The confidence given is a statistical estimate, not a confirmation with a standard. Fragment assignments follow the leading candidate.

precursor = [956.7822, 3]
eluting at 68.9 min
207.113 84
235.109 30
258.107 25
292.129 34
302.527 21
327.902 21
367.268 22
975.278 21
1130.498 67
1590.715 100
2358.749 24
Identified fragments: 207.113 a2 | 235.109 b2 | 258.107 int(GAE) | 292.129 b3 | 1130.498 y10 | 1590.715 y14
ID: AYGAEVVETATSVPPEHPGSYYSVSDR
Est. probability: 0.60
Observed mass: 2867.325 Da

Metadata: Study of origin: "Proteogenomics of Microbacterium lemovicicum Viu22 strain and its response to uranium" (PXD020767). Organism(s): Microbacterium sp. LEw-1055. Sample details: strain: Viu22. The enzyme used for digestion was trypsin. Recorded on Q Exactive HF.